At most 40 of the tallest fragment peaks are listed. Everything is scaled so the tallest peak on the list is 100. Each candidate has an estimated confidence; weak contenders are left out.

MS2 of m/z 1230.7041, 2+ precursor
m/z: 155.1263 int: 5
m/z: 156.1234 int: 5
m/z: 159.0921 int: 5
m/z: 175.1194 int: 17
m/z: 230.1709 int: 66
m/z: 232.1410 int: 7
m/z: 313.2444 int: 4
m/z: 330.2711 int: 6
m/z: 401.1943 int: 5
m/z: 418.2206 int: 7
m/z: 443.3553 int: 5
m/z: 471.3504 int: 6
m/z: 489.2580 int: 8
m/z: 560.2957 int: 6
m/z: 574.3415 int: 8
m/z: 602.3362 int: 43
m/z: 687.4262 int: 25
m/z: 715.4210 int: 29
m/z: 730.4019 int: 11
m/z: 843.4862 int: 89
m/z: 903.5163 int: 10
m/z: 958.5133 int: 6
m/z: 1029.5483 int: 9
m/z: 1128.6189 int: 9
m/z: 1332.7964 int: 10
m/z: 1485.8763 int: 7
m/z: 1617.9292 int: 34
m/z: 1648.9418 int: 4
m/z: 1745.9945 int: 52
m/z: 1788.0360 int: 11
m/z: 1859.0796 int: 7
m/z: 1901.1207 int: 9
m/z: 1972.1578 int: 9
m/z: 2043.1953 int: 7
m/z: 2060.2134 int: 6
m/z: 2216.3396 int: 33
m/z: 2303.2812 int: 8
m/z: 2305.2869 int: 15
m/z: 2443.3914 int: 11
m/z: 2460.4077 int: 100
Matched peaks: y1 +R (175.1194), y2 +G (232.1410), y3 +W (418.2206), y4 +A (489.2580), y5 +A (560.2957), y7 +GL (730.4019), y8 +I (843.4862), y9 +D (958.5133), y10 +A (1029.5483), y11 +V (1128.6189), y12 +K(tmt) (1485.8763), y13 +Y (1648.9418), y14 +P (1745.9945), y15 +L (1859.0796), y16 +K(tmt) (2216.3396), b3 +(ac)-SDK(tmt) (602.3362), b4 +L (715.4210), b7 +PYK(tmt) (1332.7964), b10 +VAD (1617.9292), b12 +IG (1788.0360), b13 +L (1901.1207), b14 +A (1972.1578), b15 +A (2043.1953), y3-NH3 (401.1943), a3 (574.3415), a4 (687.4262), prec (2460.4077), internal K(tmt)L-CO (443.3553), internal K(tmt)L (471.3504), internal PYK(tmt)VAD (903.5163), imm(W) (159.0921), cleaved tag (230.1709)
Match: (ac)-SDK(tmt)LPYK(tmt)VADIGLAAWGR (almost certain, 99%)
Modifications: acetylation on the N-terminus, a TMT 6/10/11-plex tag on K3 and a TMT 6/10/11-plex tag on K7; Chemical formula: C108[13C]8H184N26[15N]2O30; Calculated monoisotopic mass: 2459.3942 Da; Mass error: -0.2 ppm; Protein match: Adenosylhomocysteinase (AHCY, P23526); Protein's organism: Homo sapiens; Neutral mass: 2459.394 Da; Residues the ladder does not order: S1-D2

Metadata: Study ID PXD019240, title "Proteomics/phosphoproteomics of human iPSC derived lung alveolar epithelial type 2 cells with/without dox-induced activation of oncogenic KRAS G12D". Biological source: Homo sapiens. Conditions of this sample: strain: iPSC line with NKX2-1 GFP and SFTPC tdTomato reporters; material: iPSC-derived alveolar epithelial type 2 cells; genotype: doxycycline-inducible KRAS G12D in AAVS1; extract: whole proteome; tmt mix: doxycycline vs vehicle. The digestion used trypsin. Tandem mass spectra were obtained on Q Exactive HF-X. Fragments with a clear isotope pattern were recalculated as singly charged ions.